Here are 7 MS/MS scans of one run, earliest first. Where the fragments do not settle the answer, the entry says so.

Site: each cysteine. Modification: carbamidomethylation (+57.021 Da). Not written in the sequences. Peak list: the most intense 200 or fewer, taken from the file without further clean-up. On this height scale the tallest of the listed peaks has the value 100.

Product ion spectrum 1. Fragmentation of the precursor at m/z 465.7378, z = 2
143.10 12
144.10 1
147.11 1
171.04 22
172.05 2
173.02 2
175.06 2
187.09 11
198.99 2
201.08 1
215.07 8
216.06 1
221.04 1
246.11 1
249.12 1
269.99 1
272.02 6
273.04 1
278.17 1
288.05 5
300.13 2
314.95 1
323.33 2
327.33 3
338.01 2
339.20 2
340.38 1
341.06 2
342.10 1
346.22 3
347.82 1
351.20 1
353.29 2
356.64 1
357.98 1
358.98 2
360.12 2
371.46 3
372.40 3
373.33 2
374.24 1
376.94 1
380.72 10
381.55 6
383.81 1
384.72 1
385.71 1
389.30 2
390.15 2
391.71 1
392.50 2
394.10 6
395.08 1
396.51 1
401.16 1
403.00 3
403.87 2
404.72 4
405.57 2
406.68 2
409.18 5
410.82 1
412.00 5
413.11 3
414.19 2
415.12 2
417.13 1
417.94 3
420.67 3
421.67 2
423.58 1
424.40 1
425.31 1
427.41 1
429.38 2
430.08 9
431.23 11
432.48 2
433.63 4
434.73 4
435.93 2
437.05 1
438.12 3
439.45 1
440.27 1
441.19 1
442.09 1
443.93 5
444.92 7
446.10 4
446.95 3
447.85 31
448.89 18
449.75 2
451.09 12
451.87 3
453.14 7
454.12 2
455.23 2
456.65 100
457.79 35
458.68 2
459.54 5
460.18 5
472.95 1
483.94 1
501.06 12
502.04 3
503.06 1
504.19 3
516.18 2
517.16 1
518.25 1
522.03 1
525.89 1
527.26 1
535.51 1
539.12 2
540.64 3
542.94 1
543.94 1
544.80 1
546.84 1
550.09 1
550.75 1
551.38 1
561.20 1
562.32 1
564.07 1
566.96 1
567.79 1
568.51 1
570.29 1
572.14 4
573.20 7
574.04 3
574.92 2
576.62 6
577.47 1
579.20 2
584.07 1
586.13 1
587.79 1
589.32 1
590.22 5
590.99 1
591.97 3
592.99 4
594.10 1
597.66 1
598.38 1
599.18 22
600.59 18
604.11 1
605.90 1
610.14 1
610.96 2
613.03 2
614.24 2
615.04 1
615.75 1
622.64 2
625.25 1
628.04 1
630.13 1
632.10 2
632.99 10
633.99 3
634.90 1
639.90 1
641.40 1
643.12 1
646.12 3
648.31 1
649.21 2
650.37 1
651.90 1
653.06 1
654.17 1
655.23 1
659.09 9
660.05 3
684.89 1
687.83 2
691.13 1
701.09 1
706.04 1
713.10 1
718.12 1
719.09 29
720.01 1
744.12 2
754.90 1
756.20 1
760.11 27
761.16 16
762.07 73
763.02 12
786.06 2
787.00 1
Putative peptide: AVTSAYYR [medium, 70%] / none of these [very low, 30%]
Peak annotations: 175.06 [y1], 338.01 [y2], 501.06 [y3], 572.14 [y4], 659.09 [y5], 760.11 [y6], 380.72 [y6 2+], 171.04 [b2], 272.02 [b3], 358.98 [b4], 430.08 [b5], 592.99 [b6], 412.00 [b5-H2O], 143.10 [a2], 456.65 [p-H2O 2+], 502.04 [y3 isotope], 594.10 [b6 isotope], 660.05 [y5 isotope], 761.16 [y6 isotope]

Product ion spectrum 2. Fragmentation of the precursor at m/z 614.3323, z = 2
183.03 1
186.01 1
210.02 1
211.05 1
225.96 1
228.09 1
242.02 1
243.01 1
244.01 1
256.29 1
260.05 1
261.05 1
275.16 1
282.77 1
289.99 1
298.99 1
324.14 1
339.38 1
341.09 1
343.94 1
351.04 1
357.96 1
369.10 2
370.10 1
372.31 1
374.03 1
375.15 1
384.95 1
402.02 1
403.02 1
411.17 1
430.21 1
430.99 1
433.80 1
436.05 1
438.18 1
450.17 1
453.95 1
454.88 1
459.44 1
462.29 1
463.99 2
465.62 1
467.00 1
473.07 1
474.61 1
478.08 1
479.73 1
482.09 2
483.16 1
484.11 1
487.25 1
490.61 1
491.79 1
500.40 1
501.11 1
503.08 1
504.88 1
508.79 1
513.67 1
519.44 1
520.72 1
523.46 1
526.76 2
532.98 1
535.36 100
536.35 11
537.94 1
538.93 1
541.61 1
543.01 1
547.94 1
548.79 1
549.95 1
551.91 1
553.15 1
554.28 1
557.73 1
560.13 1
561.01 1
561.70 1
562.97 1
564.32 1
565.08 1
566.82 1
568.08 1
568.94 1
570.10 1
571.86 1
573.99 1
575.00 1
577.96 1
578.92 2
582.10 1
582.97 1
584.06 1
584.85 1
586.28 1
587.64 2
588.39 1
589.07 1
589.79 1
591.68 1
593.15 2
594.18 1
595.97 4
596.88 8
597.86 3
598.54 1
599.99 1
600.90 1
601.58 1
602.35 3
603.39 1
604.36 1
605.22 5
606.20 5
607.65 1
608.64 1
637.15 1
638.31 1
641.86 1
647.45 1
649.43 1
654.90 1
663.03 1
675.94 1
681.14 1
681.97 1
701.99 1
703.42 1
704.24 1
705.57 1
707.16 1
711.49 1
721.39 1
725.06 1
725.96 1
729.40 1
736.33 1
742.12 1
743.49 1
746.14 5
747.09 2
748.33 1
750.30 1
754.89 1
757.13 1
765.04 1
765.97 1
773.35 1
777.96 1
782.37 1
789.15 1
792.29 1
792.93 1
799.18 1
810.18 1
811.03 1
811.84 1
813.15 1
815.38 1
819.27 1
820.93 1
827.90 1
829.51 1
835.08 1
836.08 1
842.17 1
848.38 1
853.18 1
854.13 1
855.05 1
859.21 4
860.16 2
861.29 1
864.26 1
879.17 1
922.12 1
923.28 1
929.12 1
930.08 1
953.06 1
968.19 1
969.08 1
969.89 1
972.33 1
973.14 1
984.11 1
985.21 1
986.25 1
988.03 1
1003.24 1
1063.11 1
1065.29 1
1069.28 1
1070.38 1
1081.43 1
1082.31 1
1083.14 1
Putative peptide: SAPIIENQDLK [fairly high, 95%]
Mods: none
Calculated monoisotopic mass: 1226.6507 Da
Peak annotations: 746.14 [y6], 859.21 [y7], 535.36 [y9 2+], 482.09 [b5], 605.22 [p-H2O 2+], 483.16 [b5 isotope], 747.09 [y6 isotope], 860.16 [y7 isotope]

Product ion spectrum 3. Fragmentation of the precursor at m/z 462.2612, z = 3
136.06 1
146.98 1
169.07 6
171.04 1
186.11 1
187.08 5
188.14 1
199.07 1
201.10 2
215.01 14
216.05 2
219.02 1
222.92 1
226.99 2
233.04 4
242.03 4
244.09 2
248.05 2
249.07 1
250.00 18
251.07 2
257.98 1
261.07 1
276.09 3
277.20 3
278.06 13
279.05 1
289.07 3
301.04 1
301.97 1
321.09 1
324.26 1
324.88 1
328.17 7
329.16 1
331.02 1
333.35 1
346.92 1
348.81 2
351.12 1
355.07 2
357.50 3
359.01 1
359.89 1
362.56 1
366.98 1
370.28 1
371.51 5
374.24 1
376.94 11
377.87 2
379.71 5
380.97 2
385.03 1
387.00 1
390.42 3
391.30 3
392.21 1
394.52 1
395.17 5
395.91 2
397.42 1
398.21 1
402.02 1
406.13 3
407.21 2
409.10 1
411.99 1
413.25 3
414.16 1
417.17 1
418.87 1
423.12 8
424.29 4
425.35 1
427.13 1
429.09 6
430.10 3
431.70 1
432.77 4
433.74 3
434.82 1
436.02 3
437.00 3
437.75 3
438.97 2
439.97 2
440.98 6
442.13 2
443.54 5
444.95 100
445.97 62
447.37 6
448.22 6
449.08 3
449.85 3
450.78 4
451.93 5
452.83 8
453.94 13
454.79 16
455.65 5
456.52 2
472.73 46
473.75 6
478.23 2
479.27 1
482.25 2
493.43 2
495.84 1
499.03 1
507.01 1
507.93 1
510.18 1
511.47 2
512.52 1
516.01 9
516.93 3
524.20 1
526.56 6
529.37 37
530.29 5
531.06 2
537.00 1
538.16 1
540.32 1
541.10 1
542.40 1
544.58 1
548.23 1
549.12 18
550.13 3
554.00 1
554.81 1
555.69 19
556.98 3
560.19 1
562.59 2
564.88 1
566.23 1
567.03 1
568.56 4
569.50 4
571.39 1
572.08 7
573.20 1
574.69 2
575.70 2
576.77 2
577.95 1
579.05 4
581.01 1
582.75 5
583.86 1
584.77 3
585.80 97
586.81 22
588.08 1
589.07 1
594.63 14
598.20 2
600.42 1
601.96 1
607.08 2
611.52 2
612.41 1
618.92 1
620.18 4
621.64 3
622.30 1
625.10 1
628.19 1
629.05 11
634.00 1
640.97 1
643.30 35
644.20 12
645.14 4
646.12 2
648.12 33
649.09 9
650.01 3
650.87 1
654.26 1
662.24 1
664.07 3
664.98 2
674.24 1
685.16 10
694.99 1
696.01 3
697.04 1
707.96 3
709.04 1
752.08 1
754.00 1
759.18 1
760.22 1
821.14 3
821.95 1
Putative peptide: VDLISVGPAKEEK [very low, 30%] / VDIISVGPAKEEK [very low, 30%] / VDILSVGPAKEEK [very low, 30%]
Peak annotations (best match): 276.09 [y2], 472.73 [y9 2+], 529.37 [y10 2+], 585.80 [y11 2+], 643.30 [y12 2+], 215.01 [b2], 328.17 [b3], 555.69 [b11 2+]

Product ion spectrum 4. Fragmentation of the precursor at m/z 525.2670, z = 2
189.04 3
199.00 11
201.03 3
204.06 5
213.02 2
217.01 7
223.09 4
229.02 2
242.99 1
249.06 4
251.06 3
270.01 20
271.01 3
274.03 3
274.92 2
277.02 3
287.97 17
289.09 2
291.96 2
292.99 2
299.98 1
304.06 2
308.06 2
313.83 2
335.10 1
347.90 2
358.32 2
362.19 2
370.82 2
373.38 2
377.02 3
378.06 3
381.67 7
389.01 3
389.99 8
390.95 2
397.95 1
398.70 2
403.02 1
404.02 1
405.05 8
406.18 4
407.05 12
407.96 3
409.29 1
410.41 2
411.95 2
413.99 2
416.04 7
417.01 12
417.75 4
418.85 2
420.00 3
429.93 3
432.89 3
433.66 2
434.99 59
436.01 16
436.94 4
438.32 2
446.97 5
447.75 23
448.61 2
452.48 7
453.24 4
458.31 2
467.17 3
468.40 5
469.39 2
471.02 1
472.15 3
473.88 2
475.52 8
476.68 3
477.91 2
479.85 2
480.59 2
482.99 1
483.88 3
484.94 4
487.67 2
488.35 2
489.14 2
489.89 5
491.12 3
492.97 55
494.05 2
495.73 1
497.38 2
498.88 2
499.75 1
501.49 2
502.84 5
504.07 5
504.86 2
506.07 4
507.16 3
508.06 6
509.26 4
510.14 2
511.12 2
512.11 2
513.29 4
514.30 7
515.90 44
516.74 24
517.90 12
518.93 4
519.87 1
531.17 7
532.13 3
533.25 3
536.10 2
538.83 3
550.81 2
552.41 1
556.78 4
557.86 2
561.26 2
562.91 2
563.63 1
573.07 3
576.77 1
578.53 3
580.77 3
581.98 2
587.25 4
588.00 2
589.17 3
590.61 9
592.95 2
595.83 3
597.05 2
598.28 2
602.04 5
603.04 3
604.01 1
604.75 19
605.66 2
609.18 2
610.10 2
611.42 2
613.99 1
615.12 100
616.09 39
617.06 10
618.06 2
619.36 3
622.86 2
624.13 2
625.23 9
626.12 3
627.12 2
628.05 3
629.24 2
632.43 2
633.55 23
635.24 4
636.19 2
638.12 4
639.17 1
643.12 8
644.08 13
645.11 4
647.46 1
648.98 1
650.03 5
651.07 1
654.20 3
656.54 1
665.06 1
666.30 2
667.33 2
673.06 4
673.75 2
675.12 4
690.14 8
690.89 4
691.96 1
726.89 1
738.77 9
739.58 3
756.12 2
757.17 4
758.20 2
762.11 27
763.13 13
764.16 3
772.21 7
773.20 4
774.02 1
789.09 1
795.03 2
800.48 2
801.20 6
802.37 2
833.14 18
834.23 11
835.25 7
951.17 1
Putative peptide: DTAFPLTER [low, 50%] / none of these [low, 50%]
Peak annotations: 304.06 [y2], 405.05 [y3], 615.12 [y5], 762.11 [y6], 833.14 [y7], 287.97 [b3], 434.99 [b4], 199.00 [b2-H2O], 270.01 [b3-H2O], 417.01 [b4-H2O or y7 2+], 515.90 [p-H2O 2+], 436.01 [b4 isotope], 616.09 [y5 isotope], 763.13 [y6 isotope], 834.23 [y7 isotope]

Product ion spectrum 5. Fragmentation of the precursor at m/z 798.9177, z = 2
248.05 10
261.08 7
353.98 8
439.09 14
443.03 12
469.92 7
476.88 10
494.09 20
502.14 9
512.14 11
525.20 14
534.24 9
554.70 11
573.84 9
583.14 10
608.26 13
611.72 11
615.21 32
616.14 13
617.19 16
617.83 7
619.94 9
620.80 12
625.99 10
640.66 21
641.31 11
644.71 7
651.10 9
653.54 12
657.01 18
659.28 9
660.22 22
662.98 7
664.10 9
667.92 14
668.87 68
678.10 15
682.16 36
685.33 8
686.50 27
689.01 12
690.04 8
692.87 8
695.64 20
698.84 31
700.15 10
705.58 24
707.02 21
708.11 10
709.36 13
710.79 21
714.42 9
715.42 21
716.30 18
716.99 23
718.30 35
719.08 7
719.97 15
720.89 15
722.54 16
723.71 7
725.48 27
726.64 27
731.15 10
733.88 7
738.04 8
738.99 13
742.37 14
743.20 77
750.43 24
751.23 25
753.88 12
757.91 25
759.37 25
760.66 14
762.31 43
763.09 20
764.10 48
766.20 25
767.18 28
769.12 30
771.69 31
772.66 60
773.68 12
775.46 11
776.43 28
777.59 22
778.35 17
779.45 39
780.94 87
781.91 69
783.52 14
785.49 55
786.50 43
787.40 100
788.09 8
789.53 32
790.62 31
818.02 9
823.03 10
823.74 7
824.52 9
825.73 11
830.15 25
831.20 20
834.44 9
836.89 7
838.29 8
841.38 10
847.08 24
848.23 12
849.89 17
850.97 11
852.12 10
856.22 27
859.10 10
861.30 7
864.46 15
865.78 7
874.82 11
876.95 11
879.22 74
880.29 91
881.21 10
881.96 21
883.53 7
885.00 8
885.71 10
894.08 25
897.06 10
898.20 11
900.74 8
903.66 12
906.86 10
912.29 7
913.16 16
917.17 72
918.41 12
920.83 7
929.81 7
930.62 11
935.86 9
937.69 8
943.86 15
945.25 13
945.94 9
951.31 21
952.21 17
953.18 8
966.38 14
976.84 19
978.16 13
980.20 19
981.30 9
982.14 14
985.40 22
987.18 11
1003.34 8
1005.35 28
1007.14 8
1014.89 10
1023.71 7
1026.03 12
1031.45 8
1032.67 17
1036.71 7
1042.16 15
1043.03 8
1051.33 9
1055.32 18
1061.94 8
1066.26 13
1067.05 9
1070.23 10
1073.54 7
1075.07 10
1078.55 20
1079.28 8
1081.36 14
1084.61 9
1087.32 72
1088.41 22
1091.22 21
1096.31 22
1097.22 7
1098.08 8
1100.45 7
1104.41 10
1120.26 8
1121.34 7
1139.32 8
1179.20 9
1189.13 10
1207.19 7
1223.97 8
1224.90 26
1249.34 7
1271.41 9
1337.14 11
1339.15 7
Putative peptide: unassigned

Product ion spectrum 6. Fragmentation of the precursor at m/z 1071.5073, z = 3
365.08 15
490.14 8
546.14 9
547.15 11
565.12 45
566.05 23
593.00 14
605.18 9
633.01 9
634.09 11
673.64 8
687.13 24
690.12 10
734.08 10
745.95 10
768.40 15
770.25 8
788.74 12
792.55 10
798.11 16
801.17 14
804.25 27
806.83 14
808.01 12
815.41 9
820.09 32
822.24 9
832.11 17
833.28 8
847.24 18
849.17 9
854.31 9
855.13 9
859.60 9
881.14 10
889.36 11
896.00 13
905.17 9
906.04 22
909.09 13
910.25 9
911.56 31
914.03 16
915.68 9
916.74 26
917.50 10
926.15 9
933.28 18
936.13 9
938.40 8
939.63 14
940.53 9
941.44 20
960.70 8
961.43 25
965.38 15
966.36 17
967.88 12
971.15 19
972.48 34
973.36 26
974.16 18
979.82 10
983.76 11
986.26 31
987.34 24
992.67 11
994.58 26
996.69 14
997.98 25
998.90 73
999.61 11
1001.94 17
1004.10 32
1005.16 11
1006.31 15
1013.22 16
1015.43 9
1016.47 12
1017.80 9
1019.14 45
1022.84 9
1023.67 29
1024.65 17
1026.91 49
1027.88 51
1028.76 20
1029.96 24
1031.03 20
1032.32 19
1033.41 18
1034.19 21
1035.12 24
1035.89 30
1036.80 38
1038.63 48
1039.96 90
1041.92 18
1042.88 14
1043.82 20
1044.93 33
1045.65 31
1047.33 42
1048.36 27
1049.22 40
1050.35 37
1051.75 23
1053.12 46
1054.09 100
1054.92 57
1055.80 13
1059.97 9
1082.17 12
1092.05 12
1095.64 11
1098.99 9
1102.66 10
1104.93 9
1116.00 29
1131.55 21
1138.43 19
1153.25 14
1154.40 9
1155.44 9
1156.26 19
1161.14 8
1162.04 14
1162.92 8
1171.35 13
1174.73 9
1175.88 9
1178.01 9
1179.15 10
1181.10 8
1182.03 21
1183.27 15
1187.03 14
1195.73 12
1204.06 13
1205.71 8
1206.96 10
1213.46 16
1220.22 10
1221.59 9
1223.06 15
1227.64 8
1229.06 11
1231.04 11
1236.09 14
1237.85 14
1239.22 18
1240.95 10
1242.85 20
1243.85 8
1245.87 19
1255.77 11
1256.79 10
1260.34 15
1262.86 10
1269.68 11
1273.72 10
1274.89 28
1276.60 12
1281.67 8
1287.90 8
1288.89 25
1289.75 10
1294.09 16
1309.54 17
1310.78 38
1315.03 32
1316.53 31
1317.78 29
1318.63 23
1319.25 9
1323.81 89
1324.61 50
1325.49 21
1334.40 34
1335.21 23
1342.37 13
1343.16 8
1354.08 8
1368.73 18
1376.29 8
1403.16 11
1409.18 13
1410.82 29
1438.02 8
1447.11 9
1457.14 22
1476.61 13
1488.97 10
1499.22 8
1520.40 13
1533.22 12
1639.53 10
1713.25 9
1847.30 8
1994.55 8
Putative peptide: no peptide assigned

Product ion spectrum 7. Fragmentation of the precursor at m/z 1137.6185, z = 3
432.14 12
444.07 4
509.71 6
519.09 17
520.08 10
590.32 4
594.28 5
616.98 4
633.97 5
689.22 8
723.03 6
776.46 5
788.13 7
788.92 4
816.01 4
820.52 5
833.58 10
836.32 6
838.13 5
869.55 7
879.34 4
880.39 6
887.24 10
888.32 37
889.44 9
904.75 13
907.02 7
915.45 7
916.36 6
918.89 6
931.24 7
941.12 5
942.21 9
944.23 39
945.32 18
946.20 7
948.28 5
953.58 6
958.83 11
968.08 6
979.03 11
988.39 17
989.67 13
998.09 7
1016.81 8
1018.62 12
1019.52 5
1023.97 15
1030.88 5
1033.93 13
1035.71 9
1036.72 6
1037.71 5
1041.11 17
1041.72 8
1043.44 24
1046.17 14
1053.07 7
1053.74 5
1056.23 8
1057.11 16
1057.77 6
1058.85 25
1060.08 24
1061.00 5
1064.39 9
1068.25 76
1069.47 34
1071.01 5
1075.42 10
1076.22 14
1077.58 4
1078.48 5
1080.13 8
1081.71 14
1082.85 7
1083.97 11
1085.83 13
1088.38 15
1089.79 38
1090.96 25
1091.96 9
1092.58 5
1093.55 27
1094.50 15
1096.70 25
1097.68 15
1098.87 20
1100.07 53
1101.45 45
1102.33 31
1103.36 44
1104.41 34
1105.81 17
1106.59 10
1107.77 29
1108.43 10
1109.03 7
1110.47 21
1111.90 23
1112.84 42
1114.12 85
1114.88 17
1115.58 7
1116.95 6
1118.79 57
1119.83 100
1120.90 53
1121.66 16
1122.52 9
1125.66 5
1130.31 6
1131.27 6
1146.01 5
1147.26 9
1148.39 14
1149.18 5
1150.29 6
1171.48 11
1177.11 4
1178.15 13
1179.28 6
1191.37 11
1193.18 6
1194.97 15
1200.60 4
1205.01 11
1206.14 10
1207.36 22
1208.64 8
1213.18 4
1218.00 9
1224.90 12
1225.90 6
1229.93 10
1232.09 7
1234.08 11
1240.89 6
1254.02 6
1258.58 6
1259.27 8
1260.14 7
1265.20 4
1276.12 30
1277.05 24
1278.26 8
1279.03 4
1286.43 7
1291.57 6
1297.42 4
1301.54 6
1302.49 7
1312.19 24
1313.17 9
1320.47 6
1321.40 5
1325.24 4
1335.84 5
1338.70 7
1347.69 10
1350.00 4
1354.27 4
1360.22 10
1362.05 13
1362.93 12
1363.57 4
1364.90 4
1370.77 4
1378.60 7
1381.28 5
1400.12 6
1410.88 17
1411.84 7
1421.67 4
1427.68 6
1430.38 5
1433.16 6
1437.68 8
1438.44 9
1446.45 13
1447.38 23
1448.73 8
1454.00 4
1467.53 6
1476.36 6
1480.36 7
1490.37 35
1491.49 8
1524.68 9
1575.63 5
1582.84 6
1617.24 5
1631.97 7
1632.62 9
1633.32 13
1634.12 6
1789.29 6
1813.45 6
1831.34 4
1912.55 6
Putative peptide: EIETAAESFGLGAPAQAGLVAGAELLGVVVASSVVK [medium, 80%] / none of these [very low, 20%]
Peak annotations: 432.14 [y4], 519.09 [y5], 689.22 [y7], 788.13 [y8], 887.24 [y9], 944.23 [y10], 1427.68 [y15], 1068.25 [y23 2+], 1103.36 [y24 2+], 1148.39 [b11], 1234.08 [b26 2+], 1312.19 [b28 2+], 1446.45 [b31 2+], 1490.37 [b32 2+], 1130.31 [b11-H2O], 1111.90 [b24-H2O 2+], 1224.90 [b26-H2O 2+], 1524.68 [b33-H2O 2+], 945.32 [y10 isotope]

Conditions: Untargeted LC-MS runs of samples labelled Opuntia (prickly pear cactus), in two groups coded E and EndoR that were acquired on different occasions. Digested with trypsin. Fragmented by CID. Fragment m/z values are accurate only to about 0.5.